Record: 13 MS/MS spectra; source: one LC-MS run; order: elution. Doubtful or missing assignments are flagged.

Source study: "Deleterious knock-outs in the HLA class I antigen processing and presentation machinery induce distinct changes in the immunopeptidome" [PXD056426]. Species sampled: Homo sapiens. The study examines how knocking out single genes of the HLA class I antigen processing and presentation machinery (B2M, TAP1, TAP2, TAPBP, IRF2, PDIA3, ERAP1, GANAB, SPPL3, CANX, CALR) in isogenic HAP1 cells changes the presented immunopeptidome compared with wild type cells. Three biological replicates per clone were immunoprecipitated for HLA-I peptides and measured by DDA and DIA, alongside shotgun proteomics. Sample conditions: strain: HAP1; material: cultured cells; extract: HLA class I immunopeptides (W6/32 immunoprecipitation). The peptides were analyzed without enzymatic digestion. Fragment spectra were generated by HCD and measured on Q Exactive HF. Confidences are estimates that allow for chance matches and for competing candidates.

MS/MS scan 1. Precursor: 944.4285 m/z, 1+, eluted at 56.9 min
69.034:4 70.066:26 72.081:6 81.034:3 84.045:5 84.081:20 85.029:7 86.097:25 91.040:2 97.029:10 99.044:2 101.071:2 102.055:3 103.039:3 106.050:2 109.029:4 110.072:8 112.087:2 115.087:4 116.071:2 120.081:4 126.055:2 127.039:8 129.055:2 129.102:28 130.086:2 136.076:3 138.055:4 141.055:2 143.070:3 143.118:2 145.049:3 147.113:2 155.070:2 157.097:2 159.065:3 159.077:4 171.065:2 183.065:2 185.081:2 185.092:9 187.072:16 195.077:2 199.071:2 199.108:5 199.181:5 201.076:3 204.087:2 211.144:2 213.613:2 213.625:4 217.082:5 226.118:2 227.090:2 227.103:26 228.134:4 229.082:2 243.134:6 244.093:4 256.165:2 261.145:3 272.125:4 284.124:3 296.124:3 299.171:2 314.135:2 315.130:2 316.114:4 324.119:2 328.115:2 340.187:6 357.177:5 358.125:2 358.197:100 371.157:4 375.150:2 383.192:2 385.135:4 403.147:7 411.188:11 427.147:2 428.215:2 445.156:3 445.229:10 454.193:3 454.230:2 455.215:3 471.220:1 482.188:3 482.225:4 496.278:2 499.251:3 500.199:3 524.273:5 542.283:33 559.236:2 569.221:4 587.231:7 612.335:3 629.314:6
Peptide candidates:
* GEESPSPEL - almost certain
Calculated mass: 943.4135 Da | Explained intensity: 60% | From protein: Testis-expressed protein 264 (TEX264, Q9Y6I9) | Neutral mass: 943.421 Da
Fragment assignments: 261.145 -> y2; 358.197 -> y3; 445.229 -> y4; 542.283 -> y5; 629.314 -> y6; 187.072 -> b2; 316.114 -> b3; 403.147 -> b4; 500.199 -> b5; 587.231 -> b6; 243.134 -> y2-H2O; 340.187 -> y3-H2O; 524.273 -> y5-H2O; 385.135 -> b4-H2O; 482.188 -> b5-H2O; 569.221 -> b6-H2O; 159.077 -> a2; 375.150 -> a4; 559.236 -> a6; 157.097 -> internal-SP-CO; 185.092 -> internal-SP; 199.071 -> internal-ES-H2O; 199.108 -> internal-PE-CO; 217.082 -> internal-ES; 227.103 -> internal-PE; 272.125 -> internal-SPS; 296.124 -> internal-ESP-H2O; 314.135 -> internal-ESP; 411.188 -> internal-PSPE; 70.066 -> imm. P; 84.045 -> imm. E-H2O; 86.097 -> imm. L/I; 102.055 -> imm. E

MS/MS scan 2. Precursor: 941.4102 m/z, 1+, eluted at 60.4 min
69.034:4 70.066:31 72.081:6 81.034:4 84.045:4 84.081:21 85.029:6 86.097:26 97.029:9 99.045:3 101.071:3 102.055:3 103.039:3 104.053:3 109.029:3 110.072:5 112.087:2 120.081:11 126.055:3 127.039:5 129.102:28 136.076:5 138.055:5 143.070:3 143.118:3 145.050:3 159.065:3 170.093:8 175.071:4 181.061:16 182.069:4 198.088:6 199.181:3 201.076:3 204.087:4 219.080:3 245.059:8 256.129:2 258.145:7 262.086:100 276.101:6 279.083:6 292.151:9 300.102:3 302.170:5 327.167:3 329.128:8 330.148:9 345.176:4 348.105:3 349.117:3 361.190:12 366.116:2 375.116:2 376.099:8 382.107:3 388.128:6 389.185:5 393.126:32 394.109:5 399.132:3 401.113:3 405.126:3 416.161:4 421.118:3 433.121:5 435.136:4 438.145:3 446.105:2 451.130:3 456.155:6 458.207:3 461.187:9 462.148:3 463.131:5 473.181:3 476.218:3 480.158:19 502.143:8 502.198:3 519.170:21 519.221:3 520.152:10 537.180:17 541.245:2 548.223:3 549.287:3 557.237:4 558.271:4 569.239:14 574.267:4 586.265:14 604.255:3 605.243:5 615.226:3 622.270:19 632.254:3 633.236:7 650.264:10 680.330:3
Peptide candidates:
* NM(+15.99)MSGISSV - almost certain
Calculated mass: 940.3994 Da | Explained intensity: 47% | From protein: Casein kinase II subunit alpha (CSNK2A1, P68400) | Neutral mass: 940.403 Da
Fragment assignments: 292.151 -> y3; 549.287 -> y6; 680.330 -> y7; 262.086 -> b2; 393.126 -> b3; 480.158 -> b4; 537.180 -> b5; 650.264 -> b6; 198.088 -> b2-CH4SO; 329.128 -> b3-CH4SO; 416.161 -> b4-CH4SO; 462.148 -> b4-H2O; 463.131 -> b4-NH3; 473.181 -> b5-CH4SO; 519.170 -> b5-H2O; 520.152 -> b5-NH3; 586.265 -> b6-CH4SO; 632.254 -> b6-H2O; 633.236 -> b6-NH3; 622.270 -> a6; 258.145 -> internal-SGI; 276.101 -> internal-MSG; 345.176 -> internal-SGIS; 348.105 -> internal-M(+15.99)MS-H2O; 366.116 -> internal-M(+15.99)MS; 389.185 -> internal-MSGI; 72.081 -> imm. V; 86.097 -> imm. L/I; 104.053 -> imm. M

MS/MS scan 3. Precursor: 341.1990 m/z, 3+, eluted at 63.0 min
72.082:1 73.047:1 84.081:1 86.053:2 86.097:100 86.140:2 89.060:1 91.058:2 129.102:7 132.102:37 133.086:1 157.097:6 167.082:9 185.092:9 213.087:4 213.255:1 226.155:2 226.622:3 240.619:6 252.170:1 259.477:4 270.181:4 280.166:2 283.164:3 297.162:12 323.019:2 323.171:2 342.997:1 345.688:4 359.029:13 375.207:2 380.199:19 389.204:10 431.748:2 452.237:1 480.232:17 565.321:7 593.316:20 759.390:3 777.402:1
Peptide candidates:
* REGHLPSIL - more likely than not
* REGHLPSLL - less likely
The sequence fits with Ile and with Leu.
Neutral mass: 1020.575 Da
Fragment assignments for the first candidate: 132.102 -> y1; 480.232 -> b4; 240.619 -> b4²⁺; 593.316 -> b5; 297.162 -> b5²⁺; 345.688 -> b6²⁺; 777.402 -> b7; 389.204 -> b7²⁺; 759.390 -> b7-H2O; 380.199 -> b7-H2O²⁺; 452.237 -> a4; 565.321 -> a5; 157.097 -> internal-PS-CO; 167.082 -> internal-PS-H2O; 185.092 -> internal-PS; 86.097 -> imm. L/I

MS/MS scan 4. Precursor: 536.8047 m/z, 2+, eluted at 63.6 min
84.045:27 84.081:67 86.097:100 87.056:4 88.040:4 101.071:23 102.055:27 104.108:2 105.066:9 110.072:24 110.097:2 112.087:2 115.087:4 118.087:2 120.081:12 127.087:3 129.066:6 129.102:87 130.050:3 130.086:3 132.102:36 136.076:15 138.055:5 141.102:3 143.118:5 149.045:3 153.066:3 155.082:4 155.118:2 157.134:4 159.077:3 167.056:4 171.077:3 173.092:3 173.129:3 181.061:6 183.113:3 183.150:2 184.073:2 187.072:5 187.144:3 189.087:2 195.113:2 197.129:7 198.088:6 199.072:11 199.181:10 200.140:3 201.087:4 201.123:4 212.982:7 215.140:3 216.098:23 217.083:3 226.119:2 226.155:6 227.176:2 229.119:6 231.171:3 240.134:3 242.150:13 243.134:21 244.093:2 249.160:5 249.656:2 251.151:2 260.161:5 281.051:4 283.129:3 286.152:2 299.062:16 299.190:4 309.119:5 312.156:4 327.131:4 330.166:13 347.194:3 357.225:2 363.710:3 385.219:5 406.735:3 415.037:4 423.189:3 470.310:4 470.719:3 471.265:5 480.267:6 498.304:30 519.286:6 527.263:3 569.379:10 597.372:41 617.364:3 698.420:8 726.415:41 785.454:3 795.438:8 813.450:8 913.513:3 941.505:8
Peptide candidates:
* REVLVESQL - almost certain
Calculated mass: 1071.5924 Da | Explained intensity: 47% | From protein: Intermembrane lipid transfer protein VPS13D (VPS13D, Q5THJ4) | Neutral mass: 1071.595 Da
Fragment assignments: 132.102 -> y1; 260.161 -> y2; 347.194 -> y3; 286.152 -> b2; 385.219 -> b3; 498.304 -> b4; 249.656 -> b4²⁺; 597.372 -> b5; 299.190 -> b5²⁺; 726.415 -> b6; 363.710 -> b6²⁺; 813.450 -> b7; 941.505 -> b8; 242.150 -> y2-H2O; 243.134 -> y2-NH3; 330.166 -> y3-NH3; 795.438 -> b7-H2O; 357.225 -> a3; 470.310 -> a4; 569.379 -> a5; 698.420 -> a6; 785.454 -> a7; 913.513 -> a8; 84.045 -> imm. E-H2O; 86.097 -> imm. L/I; 101.071 -> imm. Q; 102.055 -> imm. E; 112.087 -> imm. R-NH3

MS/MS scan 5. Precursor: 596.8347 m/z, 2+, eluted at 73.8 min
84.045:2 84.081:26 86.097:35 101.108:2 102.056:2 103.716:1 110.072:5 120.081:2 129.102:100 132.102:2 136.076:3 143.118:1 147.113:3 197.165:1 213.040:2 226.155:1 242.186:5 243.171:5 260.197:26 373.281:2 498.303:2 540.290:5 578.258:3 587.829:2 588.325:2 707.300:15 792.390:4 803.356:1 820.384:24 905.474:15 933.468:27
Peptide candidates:
* REYEELIKL - almost certain
Calculated mass: 1191.6499 Da | Explained intensity: 62% | From protein: Nexilin (NEXN, Q0ZGT2) | Neutral mass: 1191.655 Da
Fragment assignments: 132.102 -> y1; 260.197 -> y2; 373.281 -> y3; 578.258 -> b4; 707.300 -> b5; 820.384 -> b6; 933.468 -> b7; 242.186 -> y2-H2O; 243.171 -> y2-NH3; 803.356 -> b6-NH3; 792.390 -> a6; 905.474 -> a7; 587.829 -> p-H2O²⁺; 588.325 -> p-NH3²⁺; 84.045 -> imm. E-H2O; 84.081 -> imm. K-NH3; 86.097 -> imm. L/I; 101.108 -> imm. K; 102.056 -> imm. E; 136.076 -> imm. Y

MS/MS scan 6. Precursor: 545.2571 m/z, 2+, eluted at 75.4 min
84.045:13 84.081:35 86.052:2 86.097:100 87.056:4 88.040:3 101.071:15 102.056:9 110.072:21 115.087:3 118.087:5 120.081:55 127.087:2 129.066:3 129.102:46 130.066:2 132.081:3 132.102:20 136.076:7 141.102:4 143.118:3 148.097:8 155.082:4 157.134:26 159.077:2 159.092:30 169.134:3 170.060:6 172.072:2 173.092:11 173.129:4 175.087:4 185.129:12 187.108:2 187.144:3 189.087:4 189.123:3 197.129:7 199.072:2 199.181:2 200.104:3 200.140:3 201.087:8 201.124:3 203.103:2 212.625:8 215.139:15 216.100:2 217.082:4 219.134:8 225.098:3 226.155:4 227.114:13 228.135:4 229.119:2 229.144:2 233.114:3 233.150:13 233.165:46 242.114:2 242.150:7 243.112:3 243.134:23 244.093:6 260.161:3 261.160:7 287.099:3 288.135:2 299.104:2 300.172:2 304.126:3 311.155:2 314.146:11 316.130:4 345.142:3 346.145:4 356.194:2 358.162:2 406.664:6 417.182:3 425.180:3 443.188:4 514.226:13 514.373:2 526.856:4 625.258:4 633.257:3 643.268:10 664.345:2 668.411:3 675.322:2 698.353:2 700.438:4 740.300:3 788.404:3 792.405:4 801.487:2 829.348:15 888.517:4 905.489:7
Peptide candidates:
* FLWEAESHA - almost certain
Calculated mass: 1088.4927 Da | Explained intensity: 43% | From protein: Steryl-sulfatase (STS, P08842) | Neutral mass: 1088.500 Da
Fragment assignments: 227.114 -> y2; 314.146 -> y3; 443.188 -> y4; 514.226 -> y5; 643.268 -> y6; 829.348 -> y7; 261.160 -> b2; 425.180 -> y4-H2O; 625.258 -> y6-H2O; 233.165 -> a2; 84.045 -> imm. E-H2O; 86.097 -> imm. L/I; 102.056 -> imm. E; 110.072 -> imm. H; 120.081 -> imm. F; 159.092 -> imm. W
Probably co-isolated: AESTGEIIRL [z=2] - 132.102 -> y1; 201.087 -> b2; 514.373 -> y4; 700.438 -> y6; 801.487 -> y7; 888.517 -> y8

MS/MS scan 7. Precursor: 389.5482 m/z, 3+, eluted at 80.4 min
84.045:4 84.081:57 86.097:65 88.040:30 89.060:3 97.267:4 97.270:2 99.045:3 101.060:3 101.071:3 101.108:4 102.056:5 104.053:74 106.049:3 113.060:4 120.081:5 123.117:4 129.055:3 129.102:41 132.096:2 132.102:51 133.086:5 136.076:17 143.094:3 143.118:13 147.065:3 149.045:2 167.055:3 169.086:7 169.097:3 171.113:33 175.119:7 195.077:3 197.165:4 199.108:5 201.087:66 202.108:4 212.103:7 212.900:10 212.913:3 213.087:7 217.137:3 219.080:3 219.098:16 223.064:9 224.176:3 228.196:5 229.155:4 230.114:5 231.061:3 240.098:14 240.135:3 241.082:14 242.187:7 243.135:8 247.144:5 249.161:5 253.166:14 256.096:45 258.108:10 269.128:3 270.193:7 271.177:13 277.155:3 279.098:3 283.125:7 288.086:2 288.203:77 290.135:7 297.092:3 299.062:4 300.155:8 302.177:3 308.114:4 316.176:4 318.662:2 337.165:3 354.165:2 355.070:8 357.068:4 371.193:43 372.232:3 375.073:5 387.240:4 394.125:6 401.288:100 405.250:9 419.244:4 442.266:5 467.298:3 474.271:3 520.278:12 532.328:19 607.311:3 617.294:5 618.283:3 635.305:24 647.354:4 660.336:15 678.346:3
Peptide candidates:
* KLYDDMIRL - almost certain
Calculated mass: 1165.6165 Da | Explained intensity: 51% | From protein: Intraflagellar transport protein 172 homolog (IFT172, Q9UG01) | Neutral mass: 1165.623 Da
Fragment assignments: 132.102 -> y1; 288.203 -> y2; 401.288 -> y3; 532.328 -> y4; 647.354 -> y5; 242.187 -> b2; 405.250 -> b3; 520.278 -> b4; 635.305 -> b5; 270.193 -> y2-H2O; 271.177 -> y2-NH3; 224.176 -> b2-H2O; 387.240 -> b3-H2O; 617.294 -> b5-H2O; 618.283 -> b5-NH3; 101.108 -> a1; 607.311 -> a5; 231.061 -> internal-DD; 249.161 -> internal-LY-CO; 277.155 -> internal-LY; 279.098 -> internal-YD; 394.125 -> internal-YDD; 84.081 -> imm. K-NH3; 86.097 -> imm. L/I; 88.040 -> imm. D; 104.053 -> imm. M; 136.076 -> imm. Y

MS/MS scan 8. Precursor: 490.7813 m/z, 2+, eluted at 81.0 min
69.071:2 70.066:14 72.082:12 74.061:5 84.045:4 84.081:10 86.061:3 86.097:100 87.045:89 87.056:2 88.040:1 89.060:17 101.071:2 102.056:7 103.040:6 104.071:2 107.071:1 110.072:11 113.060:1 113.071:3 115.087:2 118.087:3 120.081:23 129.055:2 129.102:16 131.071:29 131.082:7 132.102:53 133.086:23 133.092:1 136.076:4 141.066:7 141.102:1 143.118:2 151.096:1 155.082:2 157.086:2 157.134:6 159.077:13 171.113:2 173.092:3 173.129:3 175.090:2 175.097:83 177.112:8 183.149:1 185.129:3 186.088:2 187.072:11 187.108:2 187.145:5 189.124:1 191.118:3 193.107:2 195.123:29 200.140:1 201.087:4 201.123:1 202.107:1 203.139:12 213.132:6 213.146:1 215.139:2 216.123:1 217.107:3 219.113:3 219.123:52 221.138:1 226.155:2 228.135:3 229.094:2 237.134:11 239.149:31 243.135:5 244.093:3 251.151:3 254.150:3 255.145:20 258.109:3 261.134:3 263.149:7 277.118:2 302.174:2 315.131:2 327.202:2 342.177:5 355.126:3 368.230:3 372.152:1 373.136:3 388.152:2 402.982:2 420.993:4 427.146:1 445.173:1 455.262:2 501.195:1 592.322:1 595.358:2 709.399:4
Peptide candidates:
* GTINNLIHV - almost certain
Calculated mass: 979.5451 Da | Explained intensity: 24% | From protein: 5'-AMP-activated protein kinase subunit beta-2 (PRKAB2, O43741) | Neutral mass: 979.548 Da
Fragment assignments: 118.087 -> y1; 255.145 -> y2; 368.230 -> y3; 595.358 -> y5; 709.399 -> y6; 159.077 -> b2; 237.134 -> y2-H2O; 141.066 -> b2-H2O; 254.150 -> b3-H2O; 131.082 -> a2; 342.177 -> internal-INN; 455.262 -> internal-INNL; 72.082 -> imm. V; 74.061 -> imm. T; 86.097 -> imm. L/I; 87.056 -> imm. N; 110.072 -> imm. H

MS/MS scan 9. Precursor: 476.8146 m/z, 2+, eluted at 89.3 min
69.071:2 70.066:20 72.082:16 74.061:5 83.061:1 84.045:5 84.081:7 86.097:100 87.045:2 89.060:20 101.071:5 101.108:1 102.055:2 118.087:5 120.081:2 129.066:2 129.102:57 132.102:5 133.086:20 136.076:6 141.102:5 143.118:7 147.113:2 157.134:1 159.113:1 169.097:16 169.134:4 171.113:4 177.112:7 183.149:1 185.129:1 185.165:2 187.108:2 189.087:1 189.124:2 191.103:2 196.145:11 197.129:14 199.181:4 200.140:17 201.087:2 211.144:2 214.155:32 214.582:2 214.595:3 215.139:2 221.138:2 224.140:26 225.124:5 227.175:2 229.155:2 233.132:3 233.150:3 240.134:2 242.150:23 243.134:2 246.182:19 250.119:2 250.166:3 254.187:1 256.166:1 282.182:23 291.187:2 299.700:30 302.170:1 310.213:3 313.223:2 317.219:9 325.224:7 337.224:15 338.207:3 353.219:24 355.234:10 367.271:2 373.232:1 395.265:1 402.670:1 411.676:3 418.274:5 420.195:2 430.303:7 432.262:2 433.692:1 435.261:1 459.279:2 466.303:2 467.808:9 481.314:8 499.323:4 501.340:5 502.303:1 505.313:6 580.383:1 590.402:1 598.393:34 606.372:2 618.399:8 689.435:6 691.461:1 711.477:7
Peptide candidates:
* QLIPALAKV - almost certain
Calculated mass: 951.6117 Da | Explained intensity: 68% | Neutral mass: 951.615 Da
Fragment assignments: 118.087 -> y1; 246.182 -> y2; 317.219 -> y3; 430.303 -> y4; 501.340 -> y5; 598.393 -> y6; 299.700 -> y6²⁺; 711.477 -> y7; 242.150 -> b2; 355.234 -> b3; 418.274 -> b8²⁺; 229.155 -> y2-NH3; 291.187 -> y6-NH3²⁺; 224.140 -> b2-H2O; 225.124 -> b2-NH3; 337.224 -> b3-H2O; 338.207 -> b3-NH3; 435.261 -> b4-NH3; 505.313 -> b5-H2O; 618.399 -> b6-H2O; 689.435 -> b7-H2O; 101.071 -> a1; 214.155 -> a2; 467.808 -> p-H2O²⁺; 141.102 -> internal-PA-CO; 157.134 -> internal-AL-CO; 169.097 -> internal-PA; 183.149 -> internal-IP-CO; 185.129 -> internal-AL; 199.181 -> internal-LI-CO; 200.140 -> internal-AK; 211.144 -> internal-IP; 227.175 -> internal-LI; 256.166 -> internal-ALA; 282.182 -> internal-IPA; 313.223 -> internal-LAK; 353.219 -> internal-PALA; 395.265 -> internal-LIPA; 481.314 -> internal-PALAK; 70.066 -> imm. P; 72.082 -> imm. V; 84.045 -> imm. Q-NH3; 84.081 -> imm. K-NH3; 86.097 -> imm. L/I; 101.108 -> imm. K

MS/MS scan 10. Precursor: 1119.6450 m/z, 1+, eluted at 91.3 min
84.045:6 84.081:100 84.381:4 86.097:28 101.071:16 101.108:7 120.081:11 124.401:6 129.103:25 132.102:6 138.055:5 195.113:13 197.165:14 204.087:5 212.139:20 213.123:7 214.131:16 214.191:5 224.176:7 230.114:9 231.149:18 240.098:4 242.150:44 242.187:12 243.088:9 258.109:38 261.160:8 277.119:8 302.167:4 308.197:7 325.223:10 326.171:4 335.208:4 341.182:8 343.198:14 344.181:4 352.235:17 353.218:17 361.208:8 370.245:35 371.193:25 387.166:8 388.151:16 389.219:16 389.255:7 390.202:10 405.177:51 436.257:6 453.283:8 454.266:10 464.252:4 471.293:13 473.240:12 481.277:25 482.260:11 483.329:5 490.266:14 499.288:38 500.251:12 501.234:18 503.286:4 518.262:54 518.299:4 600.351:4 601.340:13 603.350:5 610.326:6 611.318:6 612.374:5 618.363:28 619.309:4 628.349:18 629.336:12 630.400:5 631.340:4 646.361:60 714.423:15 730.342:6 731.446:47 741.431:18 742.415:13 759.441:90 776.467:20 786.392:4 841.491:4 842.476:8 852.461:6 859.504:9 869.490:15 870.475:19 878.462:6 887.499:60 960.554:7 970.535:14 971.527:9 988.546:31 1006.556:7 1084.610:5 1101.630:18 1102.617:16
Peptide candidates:
* KLQEFLQTL - almost certain
Calculated mass: 1118.6336 Da | Explained intensity: 64% | From protein: Fanconi anemia group I protein (FANCI, Q9NVI1) | Neutral mass: 1118.638 Da
Fragment assignments: 132.102 -> y1; 361.208 -> y3; 878.462 -> y7; 242.187 -> b2; 370.245 -> b3; 499.288 -> b4; 646.361 -> b5; 759.441 -> b6; 887.499 -> b7; 988.546 -> b8; 343.198 -> y3-H2O; 603.350 -> y5-H2O; 481.277 -> b4-H2O; 482.260 -> b4-NH3; 628.349 -> b5-H2O; 629.336 -> b5-NH3; 741.431 -> b6-H2O; 742.415 -> b6-NH3; 869.490 -> b7-H2O; 870.475 -> b7-NH3; 970.535 -> b8-H2O; 971.527 -> b8-NH3; 101.108 -> a1; 214.191 -> a2; 471.293 -> a4; 618.363 -> a5; 731.446 -> a6; 859.504 -> a7; 960.554 -> a8; 1101.630 -> p-H2O; 1102.617 -> p-NH3; 371.193 -> internal-LQE; 387.166 -> internal-QEF-H2O; 389.219 -> internal-FLQ; 390.202 -> internal-EFL; 405.177 -> internal-QEF; 490.266 -> internal-FLQT; 518.262 -> internal-LQEF; 84.045 -> imm. E-H2O; 84.081 -> imm. K-NH3; 86.097 -> imm. L/I; 101.071 -> imm. Q; 120.081 -> imm. F

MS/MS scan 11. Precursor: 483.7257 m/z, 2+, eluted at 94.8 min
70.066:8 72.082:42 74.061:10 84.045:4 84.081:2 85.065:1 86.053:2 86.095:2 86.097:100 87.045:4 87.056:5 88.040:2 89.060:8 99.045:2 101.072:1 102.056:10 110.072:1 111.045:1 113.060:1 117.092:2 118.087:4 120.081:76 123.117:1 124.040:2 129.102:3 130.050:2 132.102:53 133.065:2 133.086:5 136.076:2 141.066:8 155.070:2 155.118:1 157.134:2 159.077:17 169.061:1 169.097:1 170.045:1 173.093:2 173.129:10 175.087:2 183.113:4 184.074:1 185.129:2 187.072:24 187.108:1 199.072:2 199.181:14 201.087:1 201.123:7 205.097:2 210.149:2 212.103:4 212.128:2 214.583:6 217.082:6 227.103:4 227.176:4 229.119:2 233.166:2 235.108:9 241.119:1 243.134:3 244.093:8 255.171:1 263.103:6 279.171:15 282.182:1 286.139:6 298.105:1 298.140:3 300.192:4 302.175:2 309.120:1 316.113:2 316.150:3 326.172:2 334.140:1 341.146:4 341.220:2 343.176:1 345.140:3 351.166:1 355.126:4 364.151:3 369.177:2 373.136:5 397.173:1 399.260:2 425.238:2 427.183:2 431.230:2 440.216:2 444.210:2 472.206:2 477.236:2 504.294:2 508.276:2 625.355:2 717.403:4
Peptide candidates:
* GEGEVTDFL - almost certain
Calculated mass: 965.4342 Da | Explained intensity: 72% | From protein: Transcription elongation factor SPT6 (SUPT6H, Q7KZ85) | Neutral mass: 965.437 Da
Fragment assignments: 132.102 -> y1; 279.171 -> y2; 187.072 -> b2; 244.093 -> b3; 373.136 -> b4; 472.206 -> b5; 477.236 -> y4-H2O; 169.061 -> b2-H2O; 355.126 -> b4-H2O; 159.077 -> a2; 345.140 -> a4; 444.210 -> a5; 173.129 -> internal-VT-CO; 183.113 -> internal-VT-H2O; 199.072 -> internal-TD-H2O; 201.123 -> internal-VT; 217.082 -> internal-TD; 229.119 -> internal-EV; 235.108 -> internal-DF-CO; 263.103 -> internal-DF; 286.139 -> internal-GEV; 298.105 -> internal-EGE-H2O; 298.140 -> internal-VTD-H2O; 316.113 -> internal-EGE; 316.150 -> internal-VTD; 364.151 -> internal-TDF; 72.082 -> imm. V; 74.061 -> imm. T; 84.045 -> imm. E-H2O; 86.097 -> imm. L/I; 88.040 -> imm. D; 102.056 -> imm. E; 120.081 -> imm. F

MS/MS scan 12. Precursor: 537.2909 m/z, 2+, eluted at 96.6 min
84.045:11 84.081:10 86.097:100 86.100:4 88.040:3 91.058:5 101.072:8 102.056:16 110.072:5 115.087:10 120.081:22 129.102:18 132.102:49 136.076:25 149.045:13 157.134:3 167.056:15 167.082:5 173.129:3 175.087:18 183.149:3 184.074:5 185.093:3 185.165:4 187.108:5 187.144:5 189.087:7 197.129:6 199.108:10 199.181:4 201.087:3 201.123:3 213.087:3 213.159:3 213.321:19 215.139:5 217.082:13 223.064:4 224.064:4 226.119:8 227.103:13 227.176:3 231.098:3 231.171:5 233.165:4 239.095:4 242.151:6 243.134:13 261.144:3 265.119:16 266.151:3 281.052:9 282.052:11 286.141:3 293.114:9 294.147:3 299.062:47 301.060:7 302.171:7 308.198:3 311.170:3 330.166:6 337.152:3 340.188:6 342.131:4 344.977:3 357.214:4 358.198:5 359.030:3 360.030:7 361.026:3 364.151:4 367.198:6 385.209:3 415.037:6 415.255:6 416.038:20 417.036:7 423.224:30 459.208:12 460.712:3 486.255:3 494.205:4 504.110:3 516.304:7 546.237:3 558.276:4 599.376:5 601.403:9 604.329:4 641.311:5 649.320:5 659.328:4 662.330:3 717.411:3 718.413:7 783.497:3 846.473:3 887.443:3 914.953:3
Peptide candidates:
* SEIEVTPSVL - almost certain
Calculated mass: 1072.5652 Da | Explained intensity: 31% | From protein: Partitioning defective 3 homolog (PARD3, Q8TEW0) | Neutral mass: 1072.567 Da
Fragment assignments: 132.102 -> y1; 231.171 -> y2; 415.255 -> y4; 516.304 -> y5; 217.082 -> b2; 330.166 -> b3; 459.208 -> b4; 558.276 -> b5; 659.328 -> b6; 213.159 -> y2-H2O; 641.311 -> b6-H2O; 189.087 -> a2; 302.171 -> a3; 286.141 -> internal-TPS; 385.209 -> internal-VTPS; 84.045 -> imm. E-H2O; 86.097 -> imm. L/I; 102.056 -> imm. E

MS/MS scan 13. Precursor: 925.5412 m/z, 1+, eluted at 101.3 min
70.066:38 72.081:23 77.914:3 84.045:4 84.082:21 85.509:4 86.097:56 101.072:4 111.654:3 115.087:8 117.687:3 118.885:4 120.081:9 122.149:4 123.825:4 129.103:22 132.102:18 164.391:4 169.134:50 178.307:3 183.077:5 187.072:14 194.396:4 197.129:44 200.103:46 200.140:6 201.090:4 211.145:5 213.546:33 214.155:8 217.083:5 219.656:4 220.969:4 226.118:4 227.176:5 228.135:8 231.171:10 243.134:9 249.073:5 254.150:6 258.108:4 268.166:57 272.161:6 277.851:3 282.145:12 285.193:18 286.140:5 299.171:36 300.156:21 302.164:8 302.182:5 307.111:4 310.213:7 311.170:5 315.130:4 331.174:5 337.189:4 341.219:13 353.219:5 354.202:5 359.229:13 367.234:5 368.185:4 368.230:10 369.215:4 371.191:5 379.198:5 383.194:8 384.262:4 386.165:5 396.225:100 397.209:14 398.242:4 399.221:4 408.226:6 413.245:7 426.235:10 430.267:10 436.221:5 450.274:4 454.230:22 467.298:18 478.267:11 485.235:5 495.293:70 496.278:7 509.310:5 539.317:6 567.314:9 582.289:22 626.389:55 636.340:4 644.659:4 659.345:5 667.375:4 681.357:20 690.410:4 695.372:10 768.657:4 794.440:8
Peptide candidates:
* GEIPVAQVL - almost certain
Calculated mass: 924.5280 Da | Explained intensity: 50% | From protein: Diacylglycerol kinase epsilon (DGKE, P52429) | Neutral mass: 924.534 Da
Fragment assignments: 132.102 -> y1; 231.171 -> y2; 359.229 -> y3; 430.267 -> y4; 626.389 -> y6; 187.072 -> b2; 300.156 -> b3; 397.209 -> b4; 496.278 -> b5; 567.314 -> b6; 695.372 -> b7; 794.440 -> b8; 341.219 -> y3-H2O; 379.198 -> b4-H2O; 478.267 -> b5-H2O; 272.161 -> a3; 369.215 -> a4; 539.317 -> a6; 667.375 -> a7; 268.166 -> internal-PVA; 299.171 -> internal-VAQ; 310.213 -> internal-IPV; 396.225 -> internal-PVAQ; 398.242 -> internal-VAQV; 495.293 -> internal-PVAQV; 70.066 -> imm. P; 72.081 -> imm. V; 84.045 -> imm. E-H2O; 86.097 -> imm. L/I; 101.072 -> imm. Q